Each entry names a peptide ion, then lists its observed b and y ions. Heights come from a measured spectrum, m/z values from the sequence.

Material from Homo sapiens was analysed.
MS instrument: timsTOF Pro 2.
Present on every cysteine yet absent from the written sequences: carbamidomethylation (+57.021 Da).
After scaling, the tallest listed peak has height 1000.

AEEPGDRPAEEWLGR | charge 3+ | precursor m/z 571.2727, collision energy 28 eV
330.130 / 469 = b3
345.224 / 480 = y3
531.304 / 306 = y4
557.294 / 867 = y9++
614.807 / 402 = y10++
643.318 / 483 = y11++
660.346 / 384 = y5
691.844 / 1000 = y12++
756.365 / 756 = y13++
820.887 / 521 = y14++
852.385 / 33 = b8
860.426 / 480 = y7
957.479 / 524 = y8

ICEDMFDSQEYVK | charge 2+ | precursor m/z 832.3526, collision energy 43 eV
274.122 / 602 = b2
403.165 / 928 = b3
409.245 / 166 = y3
518.192 / 453 = b4
538.287 / 663 = y4
649.232 / 287 = b5
666.346 / 520 = y5
753.378 / 403 = y6
796.300 / 558 = b6
868.405 / 458 = y7
911.327 / 354 = b7
1015.473 / 1000 = y8
1146.514 / 492 = y9
1261.541 / 160 = y10
1390.583 / 298 = y11
1550.614 / 171 = y12

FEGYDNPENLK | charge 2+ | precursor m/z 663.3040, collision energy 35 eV
334.140 / 333 = b3
503.282 / 395 = y4
600.335 / 1000 = y5
612.230 / 374 = b5
714.378 / 359 = y6
726.273 / 410 = b6
829.405 / 508 = y7
992.468 / 482 = y8
1049.490 / 508 = y9
1178.532 / 256 = y10

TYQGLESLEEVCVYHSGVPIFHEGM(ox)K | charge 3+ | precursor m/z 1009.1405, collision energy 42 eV
265.118 / 893 = b2
393.177 / 184 = b3
450.198 / 1000 = b4
480.212 / 428 = y4
563.282 / 418 = b5
692.325 / 418 = b6
779.357 / 102 = b7
877.424 / 332 = y7
974.476 / 867 = y8
1002.969 / 469 = y17++
1026.473 / 525 = b18++
1067.490 / 122 = y18++
1150.526 / 306 = b10
1167.548 / 454 = y20++
1232.070 / 658 = y21++
1288.612 / 408 = y22++
1317.122 / 975 = y23++
1381.152 / 740 = y24++

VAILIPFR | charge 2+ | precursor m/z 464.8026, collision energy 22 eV
284.197 / 356 = b3
397.281 / 332 = b4
419.240 / 495 = y3
510.365 / 78 = b5
532.324 / 677 = y4
645.408 / 1000 = y5
754.486 / 107 = b7
758.492 / 554 = y6
829.529 / 357 = y7

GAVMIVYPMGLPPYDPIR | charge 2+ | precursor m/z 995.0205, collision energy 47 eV
385.256 / 525 = y3
472.259 / 1000 = b5
571.327 / 812 = b6
831.443 / 450 = b8
857.452 / 638 = y7
1019.505 / 356 = b10
1132.589 / 375 = b11
1255.650 / 656 = y11
1418.714 / 413 = y12

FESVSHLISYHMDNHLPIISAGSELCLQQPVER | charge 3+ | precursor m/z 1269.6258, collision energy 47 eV
500.283 / 625 = y4
687.310 / 625 = b6
800.394 / 539 = b7
955.946 / 1000 = b16++
1061.015 / 727 = b18++
1117.557 / 812 = b19++
1268.618 / 773 = b23++
1271.641 / 727 = y10
1447.700 / 852 = y25++

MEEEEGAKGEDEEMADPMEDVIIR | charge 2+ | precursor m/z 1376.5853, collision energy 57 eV
500.355 / 550 = y4
776.277 / 642 = b7
904.372 / 339 = b8
972.518 / 1000 = y8
1087.545 / 459 = y9
1090.436 / 92 = b10
1205.463 / 890 = b11

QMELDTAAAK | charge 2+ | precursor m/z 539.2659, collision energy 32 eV
218.150 / 126 = y2
461.272 / 797 = y5
576.299 / 972 = y6
689.383 / 1000 = y7
818.425 / 378 = y8
949.466 / 587 = y9